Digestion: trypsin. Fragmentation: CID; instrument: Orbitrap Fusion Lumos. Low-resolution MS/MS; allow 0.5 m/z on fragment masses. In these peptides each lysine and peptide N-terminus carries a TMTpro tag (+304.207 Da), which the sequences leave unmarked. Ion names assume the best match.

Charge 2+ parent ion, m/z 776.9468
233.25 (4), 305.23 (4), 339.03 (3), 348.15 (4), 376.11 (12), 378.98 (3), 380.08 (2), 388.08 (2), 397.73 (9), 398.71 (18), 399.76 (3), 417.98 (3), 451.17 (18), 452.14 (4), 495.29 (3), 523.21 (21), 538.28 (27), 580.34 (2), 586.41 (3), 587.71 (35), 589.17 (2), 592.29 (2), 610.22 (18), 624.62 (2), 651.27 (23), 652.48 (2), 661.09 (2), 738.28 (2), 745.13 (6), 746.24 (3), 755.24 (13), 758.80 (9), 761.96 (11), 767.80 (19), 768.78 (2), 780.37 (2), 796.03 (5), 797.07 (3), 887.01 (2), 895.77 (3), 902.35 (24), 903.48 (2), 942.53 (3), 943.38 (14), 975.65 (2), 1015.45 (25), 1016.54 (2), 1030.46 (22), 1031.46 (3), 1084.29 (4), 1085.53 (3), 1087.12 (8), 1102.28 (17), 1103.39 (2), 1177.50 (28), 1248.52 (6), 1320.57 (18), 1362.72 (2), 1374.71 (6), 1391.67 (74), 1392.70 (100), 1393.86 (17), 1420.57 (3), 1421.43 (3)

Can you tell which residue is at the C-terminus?
Lysine, written K.

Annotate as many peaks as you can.
a1	348.15
b1	376.11
y1	451.17
y1 13C	452.14
a2	495.29
b2	523.21
y2	538.28
y7 2+	589.17
b3-H2O	592.29
b3	610.22
y3	651.27
b4-H2O	755.24
parent-H2O 2+	767.80
y4	780.37
b5	902.35
b5 13C	903.48
y5	943.38
b6	1015.45
b6 13C	1016.54
y6	1030.46
y6 13C	1031.46
y7	1177.50

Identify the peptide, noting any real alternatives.
* AFSYELSK (99%)

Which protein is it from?
Histone acetyltransferase KAT8 (KAT8, Q9H7Z6), residues 334 to 341.

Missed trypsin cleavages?
No.

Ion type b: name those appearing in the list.
b1, b2, b3, b5 and b6.